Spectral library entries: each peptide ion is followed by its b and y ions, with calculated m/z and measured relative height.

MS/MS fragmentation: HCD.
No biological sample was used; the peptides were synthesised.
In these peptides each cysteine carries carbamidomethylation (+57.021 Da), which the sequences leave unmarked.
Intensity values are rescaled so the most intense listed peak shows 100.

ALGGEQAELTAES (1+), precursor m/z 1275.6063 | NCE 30
428.214 50 b5
556.273 80 b6
627.310 84 b7
756.352 100 b8
869.436 50 b9
970.484 25 b10

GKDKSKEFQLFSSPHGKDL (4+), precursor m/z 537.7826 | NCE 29
132.102 86 y1
186.124 71 b2
247.129 14 y2
285.156 14 y5^2
301.151 43 b3
333.682 43 y6^2
387.211 14 b7^2
420.714 29 y8^2
432.245 43 y4
459.238 14 y12^3
460.745 29 b8^2
494.248 71 y9^2
524.775 71 b9^2
550.790 57 y10^2
569.304 43 y5
572.962 14 b15^3
573.962 29 y15^3
581.317 57 b10^2
616.660 29 y16^3
634.667 29 b17^3
644.373 29 b6
654.851 14 b11^2
655.002 100 y17^3
666.357 43 y6
673.009 29 b18^3
741.883 29 b13^2
753.389 14 y7
840.421 29 y8
987.489 29 y9

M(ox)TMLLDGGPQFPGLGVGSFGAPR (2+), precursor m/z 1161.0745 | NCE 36
175.119 7 y1
249.090 8 b2
272.172 17 y2
343.209 6 y3
380.131 32 b3
400.230 11 y4
493.215 14 b4
547.299 8 y5
606.299 2 b5
634.331 5 y6
691.352 19 y7
790.421 5 y8
847.442 21 y9
960.526 4 y10
1017.548 7 y11
1114.600 100 y12
1261.669 18 y13
1486.780 21 y15
1543.802 8 y16
1600.823 23 y17
1715.850 12 y18
1828.934 3 y19

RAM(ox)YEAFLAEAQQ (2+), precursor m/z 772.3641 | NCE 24
147.076 90 y1
228.146 1 b2
275.135 73 y2
346.172 47 y3
375.181 4 b3
443.200 12 b7^2
475.215 24 y4
499.742 63 b8^2
535.260 97 b9^2
538.244 4 b4
546.252 28 y5
599.782 88 b10^2
635.300 39 b11^2
659.336 15 y6
667.287 12 b5
699.330 5 b12^2
738.324 23 b6
806.404 7 y7
877.441 3 y8
885.392 53 b7
998.476 88 b8
1006.484 2 y9
1069.514 80 b9
1198.556 89 b10
1269.593 100 b11
1397.652 56 b12

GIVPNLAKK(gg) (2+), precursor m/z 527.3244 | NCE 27
171.113 23 b2
261.156 3 y1
270.181 15 b3
389.251 5 y2
392.737 83 y6^2
442.272 21 y7^2
460.288 7 y3
573.372 5 y4
687.415 7 y5
784.468 100 y6
883.536 4 y7

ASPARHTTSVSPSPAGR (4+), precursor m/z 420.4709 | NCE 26
159.076 7 b2
175.119 3 y1
200.619 32 y4^2
232.140 5 y2
292.661 5 y6^2
303.178 18 y3
398.207 3 b12^3
400.230 100 y4
411.714 6 b8^2
455.230 10 b9^2
487.262 10 y5
504.765 11 b10^2
548.281 66 b11^2
584.315 6 y6
620.326 2 b6
640.323 5 b13^2
721.374 1 b7
822.422 2 b8
1008.522 2 b10
1095.554 2 b11

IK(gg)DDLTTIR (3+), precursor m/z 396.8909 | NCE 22
175.119 7 y1
195.129 7 y3^2
245.653 15 y4^2
288.203 23 y2
293.645 5 b4^2
350.187 2 b5^2
356.229 4 b2
389.251 100 y3
400.711 8 b6^2
471.256 2 b3
490.298 94 y4
538.291 4 y8^2
586.283 50 b4
603.382 3 y5
699.367 48 b5
800.415 3 b6

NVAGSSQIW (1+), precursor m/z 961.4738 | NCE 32
205.097 23 y1
214.119 100 b2
285.156 58 b3
318.181 32 y2
342.177 53 b4
429.209 42 b5
533.272 49 y4
644.300 50 b7
757.384 28 b8

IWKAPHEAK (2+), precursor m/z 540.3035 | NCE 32
147.113 9 y1
218.150 15 y2
300.171 38 b2
347.193 6 y3
390.722 17 y7^2
428.266 3 b3
431.732 2 b7^2
467.251 2 b8^2
483.761 48 y8^2
484.251 30 y4
499.303 14 b4
581.304 64 y5
652.341 65 y6
733.414 1 b6
780.436 100 y7
862.457 3 b7
933.494 2 b8
966.516 15 y8

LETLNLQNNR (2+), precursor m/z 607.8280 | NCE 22
175.119 6 y1
243.134 79 b2
289.162 11 y2
344.182 44 b3
379.699 4 y6^2
403.205 40 y3
436.241 4 y7^2
457.266 12 b4
486.765 74 y8^2
531.263 84 y4
551.286 13 y9^2
571.309 16 b5
644.347 51 y5
684.393 16 b6
758.390 100 y6
812.451 7 b7
871.474 34 y7
926.494 2 b8
972.522 91 y8
1040.537 1 b9
1101.565 6 y9

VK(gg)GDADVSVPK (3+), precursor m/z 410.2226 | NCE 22
147.113 3 y1
215.637 2 y4^2
244.166 63 y2
257.635 1 b4^2
265.171 9 y5^2
293.153 2 b5^2
342.214 7 b2
343.234 14 y3
350.667 15 b6^2
400.201 2 b7^2
430.266 87 y4
443.717 3 b8^2
514.262 6 b4
529.334 23 y5
565.296 3 y10^2
585.299 18 b5
644.361 8 y6
700.326 100 b6
715.398 2 y7
799.394 6 b7
886.427 2 b8
887.447 2 y9

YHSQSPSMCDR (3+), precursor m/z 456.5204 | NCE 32
175.119 55 y1
225.592 5 y3^2
258.614 4 b4^2
290.146 16 y2
291.112 4 y4^2
301.130 85 b2
302.130 18 b5^2
350.656 4 b6^2
383.155 20 y6^2
388.162 23 b3
394.172 4 b7^2
450.177 92 y3
516.220 14 b4
581.217 86 y4
603.252 36 b5
668.249 100 y5
765.302 38 y6
787.337 8 b7